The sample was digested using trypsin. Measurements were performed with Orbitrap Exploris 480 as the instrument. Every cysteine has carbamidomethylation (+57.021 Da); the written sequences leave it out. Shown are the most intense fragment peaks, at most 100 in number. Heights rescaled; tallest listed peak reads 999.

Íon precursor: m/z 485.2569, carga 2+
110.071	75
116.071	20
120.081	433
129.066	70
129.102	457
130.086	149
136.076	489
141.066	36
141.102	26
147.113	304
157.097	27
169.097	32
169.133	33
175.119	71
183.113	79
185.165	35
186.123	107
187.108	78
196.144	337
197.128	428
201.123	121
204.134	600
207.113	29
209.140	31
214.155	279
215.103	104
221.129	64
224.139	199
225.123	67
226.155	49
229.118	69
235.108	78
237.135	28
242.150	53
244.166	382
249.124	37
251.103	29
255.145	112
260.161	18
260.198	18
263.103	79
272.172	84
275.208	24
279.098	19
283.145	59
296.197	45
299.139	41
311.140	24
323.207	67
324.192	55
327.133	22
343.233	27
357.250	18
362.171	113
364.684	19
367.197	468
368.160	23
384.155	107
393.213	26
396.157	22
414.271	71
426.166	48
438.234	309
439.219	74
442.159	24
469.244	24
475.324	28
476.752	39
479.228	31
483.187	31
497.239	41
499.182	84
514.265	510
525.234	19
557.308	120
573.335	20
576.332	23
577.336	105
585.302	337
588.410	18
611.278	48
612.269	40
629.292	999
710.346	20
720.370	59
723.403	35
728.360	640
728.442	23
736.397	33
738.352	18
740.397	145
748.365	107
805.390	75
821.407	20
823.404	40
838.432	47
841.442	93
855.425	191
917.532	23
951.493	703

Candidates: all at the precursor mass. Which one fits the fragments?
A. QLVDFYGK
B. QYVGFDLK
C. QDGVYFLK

A, that is, QLVDFYGK.

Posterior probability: 0.99
Annotation: 120.081 is imm F, 129.102 is y1-H2O+, 130.086 is y1-NH3+, 136.076 is imm Y, 147.113 is y1+, 186.123 is y2-H2O+, 187.108 is y2-NH3+, 204.134 is y2+, 214.155 is a2+, 215.103 is int VD, 224.139 is b2-H2O+, 225.123 is b2-NH3+, 235.108 is int DF-CO, 242.150 is b2+, 249.124 is y4-NH3++, 263.103 is int DF, 283.145 is int FY-CO, 311.140 is int FY, 323.207 is b3-H2O+, 324.192 is b3-NH3+, 362.171 is int VDF, 364.684 is y6++, 367.197 is y3+, 368.160 is int FYG, 426.166 is int DFY, 438.234 is b4-H2O+, 439.219 is b4-NH3+, 483.187 is int DFYG, 497.239 is y4-NH3+, 514.265 is y4+, 525.234 is int VDFY, 585.302 is b5-H2O+, 611.278 is y5-H2O+, 612.269 is y5-NH3+, 629.292 is y5+, 710.346 is y6-H2O+, 728.360 is y6+, 748.365 is b6-H2O+, 805.390 is b7-H2O+, 823.404 is b7+, 841.442 is y7+